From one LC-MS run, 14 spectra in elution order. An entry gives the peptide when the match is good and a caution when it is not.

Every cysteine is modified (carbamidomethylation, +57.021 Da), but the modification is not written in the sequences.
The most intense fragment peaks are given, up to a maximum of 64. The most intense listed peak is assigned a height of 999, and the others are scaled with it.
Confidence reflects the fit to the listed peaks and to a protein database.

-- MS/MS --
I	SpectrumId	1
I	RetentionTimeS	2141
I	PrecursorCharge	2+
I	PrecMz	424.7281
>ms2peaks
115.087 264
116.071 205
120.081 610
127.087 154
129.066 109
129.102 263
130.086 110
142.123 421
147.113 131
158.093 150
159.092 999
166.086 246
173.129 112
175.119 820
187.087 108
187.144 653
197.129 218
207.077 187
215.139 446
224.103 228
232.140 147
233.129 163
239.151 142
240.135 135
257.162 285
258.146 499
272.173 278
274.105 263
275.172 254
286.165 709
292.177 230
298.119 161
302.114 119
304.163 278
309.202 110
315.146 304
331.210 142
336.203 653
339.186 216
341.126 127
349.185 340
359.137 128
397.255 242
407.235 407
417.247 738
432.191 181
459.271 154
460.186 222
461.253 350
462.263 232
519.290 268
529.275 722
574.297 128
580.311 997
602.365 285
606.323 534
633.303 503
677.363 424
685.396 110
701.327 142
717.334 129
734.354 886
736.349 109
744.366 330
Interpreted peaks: y1-NH3 at 158.09; y1 at 175.12; a2 at 215.14; y3 at 349.19; y4 at 462.26; y5 at 519.29; y6 at 606.32
Call: ELSGLSSR (0.90)
Modified residues: none; Chemical formula: C34H61N11O14; Precursor mass error: +2.0 ppm; Share of listed intensity explained: 14%
Apparently also in the isolation window: NGPYLER, 2+, precursor 424.72. Ions: y2 at 304.16; y3 at 417.25; b4 at 432.19; y4 at 580.31; y5 at 677.36

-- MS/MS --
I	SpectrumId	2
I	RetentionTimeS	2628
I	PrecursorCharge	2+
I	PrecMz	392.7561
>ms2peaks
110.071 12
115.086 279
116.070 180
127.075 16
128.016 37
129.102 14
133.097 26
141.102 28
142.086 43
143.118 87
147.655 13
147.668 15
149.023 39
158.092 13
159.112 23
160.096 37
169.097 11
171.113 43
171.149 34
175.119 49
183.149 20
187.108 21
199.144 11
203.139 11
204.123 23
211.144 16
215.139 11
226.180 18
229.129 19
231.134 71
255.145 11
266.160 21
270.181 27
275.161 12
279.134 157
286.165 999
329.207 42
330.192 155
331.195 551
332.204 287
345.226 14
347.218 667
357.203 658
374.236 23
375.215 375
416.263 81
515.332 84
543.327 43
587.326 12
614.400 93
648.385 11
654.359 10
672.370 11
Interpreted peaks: a2 at 143.12; y1-NH3 at 158.09; b2 at 171.11; y1 at 175.12; y2-NH3 at 229.13; b3 at 270.18; y3 at 345.23; y4 at 416.26; y5 at 515.33; y6 at 614.40
Call: AVVVAVAR (0.90)
Modified residues: none; Chemical formula: C35H65N11O9; Precursor mass error: +1.2 ppm; Share of listed intensity explained: 9%

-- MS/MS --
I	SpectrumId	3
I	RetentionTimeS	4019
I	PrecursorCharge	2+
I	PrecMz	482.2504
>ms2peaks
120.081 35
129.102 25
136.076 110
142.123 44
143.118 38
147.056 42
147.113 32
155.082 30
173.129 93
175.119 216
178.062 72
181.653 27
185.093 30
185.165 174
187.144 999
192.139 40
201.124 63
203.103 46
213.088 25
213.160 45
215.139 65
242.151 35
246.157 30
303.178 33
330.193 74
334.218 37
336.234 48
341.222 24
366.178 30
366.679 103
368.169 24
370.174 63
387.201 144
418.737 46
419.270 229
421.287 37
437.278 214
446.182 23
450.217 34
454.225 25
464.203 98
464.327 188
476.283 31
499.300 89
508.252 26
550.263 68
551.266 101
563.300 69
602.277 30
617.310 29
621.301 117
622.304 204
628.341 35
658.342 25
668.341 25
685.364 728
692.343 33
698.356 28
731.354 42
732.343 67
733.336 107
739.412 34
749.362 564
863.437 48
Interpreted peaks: y1 at 175.12; a2 at 187.14; b2 at 215.14; y2 at 303.18; y6-H2O++ at 366.18; y3 at 450.22; y4-CH4SO at 499.30; y4 at 563.30; y5-CH4SO at 628.34; y6-CH4SO at 685.36; y5 at 692.34; y6-H2O at 731.35; y6-NH3 at 732.34; y6 at 749.36
Call: TIGELM[Oxidation]QR (0.99)
Modified residues: oxidation on M6; Chemical formula: C39H70N12O14S; Precursor mass error: +0.8 ppm; Share of listed intensity explained: 48%
Apparently also in the isolation window: VLQAYPDR, 2+, precursor 481.26. Ions: b2 at 213.16; b3 at 341.22; y3 at 387.20; y4 at 550.26; y5 at 621.30

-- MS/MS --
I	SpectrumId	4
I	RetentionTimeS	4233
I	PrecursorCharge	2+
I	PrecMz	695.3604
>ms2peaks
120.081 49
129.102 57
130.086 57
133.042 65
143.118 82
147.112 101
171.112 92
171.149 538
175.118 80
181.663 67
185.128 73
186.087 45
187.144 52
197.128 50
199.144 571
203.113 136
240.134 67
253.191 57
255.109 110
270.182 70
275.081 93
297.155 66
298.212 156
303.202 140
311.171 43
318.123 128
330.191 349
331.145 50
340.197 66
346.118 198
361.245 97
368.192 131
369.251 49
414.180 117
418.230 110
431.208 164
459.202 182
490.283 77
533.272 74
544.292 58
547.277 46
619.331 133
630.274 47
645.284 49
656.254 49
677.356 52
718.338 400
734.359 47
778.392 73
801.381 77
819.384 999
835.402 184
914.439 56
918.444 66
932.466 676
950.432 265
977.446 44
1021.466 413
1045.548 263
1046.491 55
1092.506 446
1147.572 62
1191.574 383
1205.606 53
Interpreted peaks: y1-H2O at 129.10; y1-NH3 at 130.09; y1 at 147.11; a2 at 171.15; b2 at 199.14; int. VVA at 270.18; b3 at 298.21; y3 at 361.25; b4 at 369.25; y4 at 490.28; y5 at 619.33; y6 at 734.36; y7 at 835.40; y8 at 950.43; y9 at 1021.47; y10 at 1092.51; y11 at 1191.57
Call: VVVAADTDEETLK (0.99)
Modified residues: none; Chemical formula: C59H100N14O24; Precursor mass error: +2.0 ppm; Share of listed intensity explained: 38%
Apparently also in the isolation window: AGGCLITGNEDGVK, 2+, precursor 695.84. Ions: b3 at 186.09; y3 at 303.20; b4 at 346.12; y4 at 418.23; b5 at 459.20; y7 at 718.34; y8 at 819.38; y9 at 932.47; y10 at 1045.55

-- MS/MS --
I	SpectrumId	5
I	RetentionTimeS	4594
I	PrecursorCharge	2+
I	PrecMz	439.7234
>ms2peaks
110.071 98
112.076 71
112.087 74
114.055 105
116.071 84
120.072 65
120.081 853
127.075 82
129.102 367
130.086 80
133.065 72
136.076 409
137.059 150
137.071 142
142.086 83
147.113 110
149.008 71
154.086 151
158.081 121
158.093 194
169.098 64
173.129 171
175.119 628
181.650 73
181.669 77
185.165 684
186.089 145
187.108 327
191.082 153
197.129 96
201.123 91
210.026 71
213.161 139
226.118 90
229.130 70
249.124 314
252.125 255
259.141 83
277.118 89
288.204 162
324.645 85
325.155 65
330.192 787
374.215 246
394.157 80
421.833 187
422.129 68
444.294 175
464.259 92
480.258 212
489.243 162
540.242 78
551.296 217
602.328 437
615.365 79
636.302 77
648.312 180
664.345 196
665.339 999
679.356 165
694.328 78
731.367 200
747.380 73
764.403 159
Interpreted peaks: R-NH3 immonium at 112.09; F immonium at 120.08; y1-NH3 at 158.09; y1 at 175.12; y2-NH3 at 229.13; a2 at 249.12; b2 at 277.12; y3 at 374.22; y4 at 489.24; y5 at 602.33; y6 at 731.37
Call: FELDQAR (0.99)
Modified residues: none; Chemical formula: C38H59N11O13; Precursor mass error: +3.3 ppm; Share of listed intensity explained: 27%
Apparently also in the isolation window: LVNAGFTR, 2+, precursor 439.25. Ions: b2 at 213.16; y4 at 480.26; y5 at 551.30; y6 at 665.34; y7 at 764.40

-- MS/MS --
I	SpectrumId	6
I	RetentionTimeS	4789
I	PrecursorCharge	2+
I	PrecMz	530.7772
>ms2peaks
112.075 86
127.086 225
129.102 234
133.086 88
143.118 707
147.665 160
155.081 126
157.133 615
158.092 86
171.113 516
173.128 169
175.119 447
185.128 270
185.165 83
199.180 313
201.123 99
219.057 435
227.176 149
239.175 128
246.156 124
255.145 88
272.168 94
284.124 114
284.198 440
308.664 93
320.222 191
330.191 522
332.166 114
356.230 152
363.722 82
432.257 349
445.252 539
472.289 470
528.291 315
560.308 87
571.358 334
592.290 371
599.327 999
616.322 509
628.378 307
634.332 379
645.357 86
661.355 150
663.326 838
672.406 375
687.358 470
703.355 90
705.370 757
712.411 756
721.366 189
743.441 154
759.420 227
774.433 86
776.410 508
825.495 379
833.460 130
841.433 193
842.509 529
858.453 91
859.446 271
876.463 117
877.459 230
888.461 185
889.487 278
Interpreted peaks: b2-H2O at 155.08; y1-NH3 at 158.09; y1 at 175.12; b3-H2O at 284.12; y5 at 571.36; y6 at 628.38; y7 at 759.42; y8 at 888.46
Call: ATEMGPLVSR (0.90)
Modified residues: none; Chemical formula: C44H77N13O15S; Precursor mass error: +1.5 ppm; Share of listed intensity explained: 10%
Apparently also in the isolation window: AVILAM[Oxidation]GAAAR, 2+, precursor 530.30. Ions: b2 at 171.11; y2 at 246.16; b3 at 284.20; y5 at 445.25; y6 at 592.29; y7 at 663.33; y8 at 776.41

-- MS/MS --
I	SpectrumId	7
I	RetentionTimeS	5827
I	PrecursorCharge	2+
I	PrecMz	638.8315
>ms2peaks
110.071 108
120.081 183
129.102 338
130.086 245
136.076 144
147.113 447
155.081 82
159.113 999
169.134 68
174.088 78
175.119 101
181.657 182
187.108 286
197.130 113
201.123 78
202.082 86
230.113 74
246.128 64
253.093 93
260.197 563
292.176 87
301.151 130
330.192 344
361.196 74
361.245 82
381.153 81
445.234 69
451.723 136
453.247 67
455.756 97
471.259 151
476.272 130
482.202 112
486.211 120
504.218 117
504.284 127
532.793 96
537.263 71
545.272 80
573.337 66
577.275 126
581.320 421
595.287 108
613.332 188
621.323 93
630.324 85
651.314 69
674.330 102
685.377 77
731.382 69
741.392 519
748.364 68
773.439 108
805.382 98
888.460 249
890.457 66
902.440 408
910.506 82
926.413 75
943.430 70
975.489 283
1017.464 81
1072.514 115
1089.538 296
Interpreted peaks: H immonium at 110.07; y1-H2O at 129.10; y1-NH3 at 130.09; y1 at 147.11; y2 at 260.20; b9++ at 451.72; y8++ at 455.76; b5-H2O at 486.21; b5 at 504.22; y9++ at 504.28; y10++ at 532.79; y11++ at 581.32; precursor-NH3++ at 630.32; y7 at 773.44; b9 at 902.44; y8 at 910.51; b10 at 1017.46
Call: DPGPHDVAIDIK (0.99)
Modified residues: none; Chemical formula: C56H89N15O19; Precursor mass error: +2.0 ppm; Share of listed intensity explained: 34%
Apparently also in the isolation window: SVNSFGAHDTLK, 2+, precursor 638.32. Ions: b2 at 187.11; b3 at 301.15; y3 at 361.25; y4 at 476.27; y5 at 613.33; y7 at 741.39; y8 at 888.46; y9 at 975.49; y10 at 1089.54

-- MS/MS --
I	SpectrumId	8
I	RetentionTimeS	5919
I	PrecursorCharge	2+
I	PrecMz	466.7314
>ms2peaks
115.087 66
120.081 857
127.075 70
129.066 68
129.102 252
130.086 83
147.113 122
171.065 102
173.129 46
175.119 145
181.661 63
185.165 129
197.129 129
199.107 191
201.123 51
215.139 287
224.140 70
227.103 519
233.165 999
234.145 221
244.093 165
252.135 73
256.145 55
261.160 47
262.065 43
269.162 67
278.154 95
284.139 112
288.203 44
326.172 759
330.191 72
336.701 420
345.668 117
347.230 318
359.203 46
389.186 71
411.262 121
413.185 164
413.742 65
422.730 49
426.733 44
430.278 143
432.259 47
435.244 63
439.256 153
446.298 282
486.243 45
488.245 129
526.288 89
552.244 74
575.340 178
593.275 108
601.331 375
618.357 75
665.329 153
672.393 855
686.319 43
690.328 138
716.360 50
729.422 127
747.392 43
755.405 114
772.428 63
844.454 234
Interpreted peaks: y1-H2O at 129.10; y1-NH3 at 130.09; y1 at 147.11; a2 at 215.14; y2 at 278.15; y5++ at 345.67; y3-H2O at 389.19; y4 at 593.28; y5 at 690.33
Call: EIPWEMK (0.90)
Modified residues: none; Chemical formula: C43H65N9O12S; Precursor mass error: +1.0 ppm; Share of listed intensity explained: 12%
Apparently also in the isolation window: FIPEVLSK, 2+, precursor 466.78. Ions: y2 at 234.15; b2 at 261.16; y3 at 347.23; y4 at 446.30; y5 at 575.34; y6 at 672.39

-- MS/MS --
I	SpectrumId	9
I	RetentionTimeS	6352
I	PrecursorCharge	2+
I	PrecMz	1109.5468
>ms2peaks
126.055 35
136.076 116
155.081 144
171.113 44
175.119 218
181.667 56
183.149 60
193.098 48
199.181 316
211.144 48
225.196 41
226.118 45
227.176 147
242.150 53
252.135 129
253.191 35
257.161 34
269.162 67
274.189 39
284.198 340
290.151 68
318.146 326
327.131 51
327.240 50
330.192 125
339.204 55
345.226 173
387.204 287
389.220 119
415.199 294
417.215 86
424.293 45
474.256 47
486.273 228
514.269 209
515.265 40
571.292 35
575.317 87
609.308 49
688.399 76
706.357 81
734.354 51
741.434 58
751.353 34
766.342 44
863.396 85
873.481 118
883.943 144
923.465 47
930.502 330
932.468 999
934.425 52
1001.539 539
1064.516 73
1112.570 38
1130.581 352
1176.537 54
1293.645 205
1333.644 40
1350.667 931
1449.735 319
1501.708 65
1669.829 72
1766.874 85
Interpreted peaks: Y immonium at 136.08; b2 at 171.11; y1 at 175.12; b3 at 284.20; y15++ at 751.35; y10 at 1064.52; y15 at 1501.71
Call: AVIGAAAYPPAGDGSFGPAPEFR (0.55) / MLAVALGHGRHGM[Oxidation]HQGNPYR (0.10)
Another sequence also explains some of the peaks.
Apparently also in the isolation window: LIGAPPGYVGYEAGGQLTEAVR, 2+, precursor 1109.58. Ions: b2 at 227.18; y2 at 274.19; y3 at 345.23; y5 at 575.32; y6 at 688.40; y8 at 873.48; y9 at 930.50; y10 at 1001.54; y11 at 1130.58; y12 at 1293.65; y13 at 1350.67; y14 at 1449.74; y17 at 1766.87

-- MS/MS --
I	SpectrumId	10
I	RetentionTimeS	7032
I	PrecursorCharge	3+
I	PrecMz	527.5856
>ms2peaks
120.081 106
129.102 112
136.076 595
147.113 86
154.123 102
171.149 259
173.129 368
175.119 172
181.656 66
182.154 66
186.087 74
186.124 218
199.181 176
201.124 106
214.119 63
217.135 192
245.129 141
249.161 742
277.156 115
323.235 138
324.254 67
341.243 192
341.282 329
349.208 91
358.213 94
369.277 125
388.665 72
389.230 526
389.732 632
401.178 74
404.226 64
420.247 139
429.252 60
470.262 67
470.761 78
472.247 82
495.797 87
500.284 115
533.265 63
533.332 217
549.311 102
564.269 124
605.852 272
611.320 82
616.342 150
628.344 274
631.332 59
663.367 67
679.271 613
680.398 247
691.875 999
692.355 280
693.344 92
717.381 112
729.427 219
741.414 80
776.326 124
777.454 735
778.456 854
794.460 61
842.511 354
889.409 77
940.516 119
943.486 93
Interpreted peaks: Y immonium at 136.08; y1 at 175.12; b6++ at 388.67; b3 at 401.18; y4-CH4SO at 500.28; y5-CH4SO at 628.34; b5 at 679.27; b6 at 776.33; b7 at 889.41
Call: REDYDPLQELM[Oxidation]R (0.90)
Modified residues: oxidation on M11; Chemical formula: C66H105N19O24S; Precursor mass error: +3.1 ppm; Share of listed intensity explained: 16%
Apparently also in the isolation window: YLPFLATTK, 2+, precursor 527.30. Ions: y1 at 147.11; b2 at 277.16; y3 at 349.21; y4 at 420.25; y5 at 533.33; y6 at 680.40; y7 at 777.45

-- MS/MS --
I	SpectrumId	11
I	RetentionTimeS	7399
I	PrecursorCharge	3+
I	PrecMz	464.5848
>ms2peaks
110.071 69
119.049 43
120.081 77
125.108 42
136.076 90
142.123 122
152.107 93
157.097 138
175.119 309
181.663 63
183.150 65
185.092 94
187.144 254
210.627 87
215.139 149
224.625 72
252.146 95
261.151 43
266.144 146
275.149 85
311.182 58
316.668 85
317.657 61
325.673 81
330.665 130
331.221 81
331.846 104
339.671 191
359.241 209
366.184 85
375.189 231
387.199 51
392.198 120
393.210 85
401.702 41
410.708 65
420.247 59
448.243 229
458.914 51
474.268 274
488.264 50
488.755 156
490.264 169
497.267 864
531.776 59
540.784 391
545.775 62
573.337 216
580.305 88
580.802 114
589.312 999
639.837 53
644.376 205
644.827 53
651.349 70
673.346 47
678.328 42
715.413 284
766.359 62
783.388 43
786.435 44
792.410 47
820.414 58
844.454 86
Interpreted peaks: H immonium at 110.07; int. PS-CO at 157.10; y1 at 175.12; int. PS at 185.09; a2 at 187.14; b2 at 215.14; y2 at 331.22; y6++ at 392.20; y10+++ at 393.21; precursor-NH3+++ at 458.91; y8-H2O++ at 488.26; y8-NH3++ at 488.76; y8++ at 497.27; y9-H2O++ at 531.78; y9++ at 540.78; y10-H2O++ at 580.31; y10-NH3++ at 580.80; y4 at 589.31; y11++ at 639.84; y6-NH3 at 766.36; y6 at 783.39
Call: LTPSPLGHEERR (0.99)
Modified residues: none; Chemical formula: C59H98N20O19; Precursor mass error: +0.6 ppm; Share of listed intensity explained: 49%
Apparently also in the isolation window: RPGHTEAAVDLAR, 3+, precursor 464.92. Ions: b3 at 311.18; y3 at 359.24; b4 at 448.24; y4 at 474.27; y5 at 573.34; y6 at 644.38; y7 at 715.41; b8 at 820.41; y8 at 844.45

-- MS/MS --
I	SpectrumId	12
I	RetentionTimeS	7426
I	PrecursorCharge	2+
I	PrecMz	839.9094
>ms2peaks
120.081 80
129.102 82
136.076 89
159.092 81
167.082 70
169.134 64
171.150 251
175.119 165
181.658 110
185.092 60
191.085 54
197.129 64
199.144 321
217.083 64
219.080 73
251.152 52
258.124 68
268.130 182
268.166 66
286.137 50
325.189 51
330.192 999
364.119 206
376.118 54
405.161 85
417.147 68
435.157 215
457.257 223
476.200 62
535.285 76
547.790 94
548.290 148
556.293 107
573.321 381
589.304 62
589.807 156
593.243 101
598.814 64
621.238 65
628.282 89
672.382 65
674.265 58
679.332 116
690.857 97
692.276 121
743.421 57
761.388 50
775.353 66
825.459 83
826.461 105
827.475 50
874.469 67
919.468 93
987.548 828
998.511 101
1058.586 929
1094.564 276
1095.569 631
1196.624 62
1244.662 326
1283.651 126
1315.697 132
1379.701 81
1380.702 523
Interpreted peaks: F immonium at 120.08; W immonium at 159.09; y1 at 175.12; b2 at 217.08; int. PAV at 268.17; b3 at 364.12; int. M[Oxidation]AW at 405.16; b4-H2O at 417.15; b4 at 435.16; int. M[Oxidation]AWA at 476.20; y5-NH3 at 556.29; y5 at 573.32; a5 at 593.24; b5 at 621.24; y6 at 672.38; b6-H2O at 674.27; b6 at 692.28; y7 at 743.42; y9 at 987.55; y10 at 1058.59; y11 at 1244.66; y12 at 1315.70
Call: SEM[Oxidation]AWAFPAVPMVAR (0.99)
Modified residues: oxidation on M3; Chemical formula: C76H115N19O20S2; Precursor mass error: +2.1 ppm; Share of listed intensity explained: 41%

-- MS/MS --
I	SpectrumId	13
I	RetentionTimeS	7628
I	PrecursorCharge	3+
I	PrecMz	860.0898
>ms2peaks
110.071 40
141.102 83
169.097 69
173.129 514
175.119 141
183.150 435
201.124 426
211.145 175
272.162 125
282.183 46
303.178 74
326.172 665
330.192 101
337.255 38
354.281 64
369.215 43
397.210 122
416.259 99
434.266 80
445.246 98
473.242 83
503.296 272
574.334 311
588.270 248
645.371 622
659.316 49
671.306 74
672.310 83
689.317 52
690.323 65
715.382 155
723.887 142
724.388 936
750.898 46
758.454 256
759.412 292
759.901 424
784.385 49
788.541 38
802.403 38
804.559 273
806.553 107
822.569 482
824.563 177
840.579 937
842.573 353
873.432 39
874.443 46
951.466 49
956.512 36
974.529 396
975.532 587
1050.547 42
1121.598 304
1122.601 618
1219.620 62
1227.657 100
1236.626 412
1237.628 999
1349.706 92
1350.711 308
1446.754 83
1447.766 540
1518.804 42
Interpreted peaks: H immonium at 110.07; y1 at 175.12; y2 at 303.18; y12 at 1227.66
Call: [Acetyl]-AYLDHAATTPMHPAAIEAMAAVQR (0.45) / MVTVADDLESARWVTRAAEWDR with an M+1 precursor (0.05)
Another sequence also explains some of the peaks.

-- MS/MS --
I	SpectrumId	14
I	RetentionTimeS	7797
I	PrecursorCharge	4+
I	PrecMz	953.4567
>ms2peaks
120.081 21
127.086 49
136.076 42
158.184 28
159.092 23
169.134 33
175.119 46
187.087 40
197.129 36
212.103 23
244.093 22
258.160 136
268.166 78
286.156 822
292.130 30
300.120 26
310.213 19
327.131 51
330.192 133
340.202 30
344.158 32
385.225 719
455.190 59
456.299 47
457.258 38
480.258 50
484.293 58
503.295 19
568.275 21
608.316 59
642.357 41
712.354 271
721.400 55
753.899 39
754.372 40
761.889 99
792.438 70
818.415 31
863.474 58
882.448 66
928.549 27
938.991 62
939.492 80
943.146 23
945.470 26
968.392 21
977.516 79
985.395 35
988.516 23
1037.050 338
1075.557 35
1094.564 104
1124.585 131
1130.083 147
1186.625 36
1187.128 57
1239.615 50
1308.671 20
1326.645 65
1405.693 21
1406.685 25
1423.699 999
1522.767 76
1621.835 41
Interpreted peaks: F immonium at 120.08; Y immonium at 136.08; y1 at 175.12; y2-NH3 at 286.16; b2 at 292.13; int. PVL at 310.21; int. PND at 327.13; int. PNDQ at 455.19; y4 at 503.30; int. PNDQL at 568.28; y14++ at 753.90; y15++ at 818.42; y16++ at 882.45; y17++ at 938.99; y17++ M+1 at 939.49; b8 at 985.40; y18++ at 988.52; y19++ at 1037.05; y10 at 1075.56; y20++ at 1094.56; y21++ at 1130.08; y22++ at 1186.63; y22++ M+1 at 1187.13
Call: YQDQSDFTPNDQLADPVLQEAFGRPFAGAESLQR (0.90)
Modified residues: none; Chemical formula: C167H248N46O57; Precursor mass error: +1.5 ppm; Share of listed intensity explained: 36%
Apparently also in the isolation window: VWVVPSDFNAALQGFTR, 2+, precursor 954.00. Ions: b3 at 385.23; y4 at 480.26; b4 at 484.29; y5 at 608.32; y6 at 721.40; y7 at 792.44; y8 at 863.47; y9 at 977.52; y10 at 1124.59; y11 at 1239.62; y12 at 1326.65; y13 at 1423.70; y14 at 1522.77; y15 at 1621.84

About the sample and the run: Species sampled: Mycobacterium tuberculosis H37Rv. Digestion protease: trypsin. The spectra were recorded on Orbitrap Eclipse.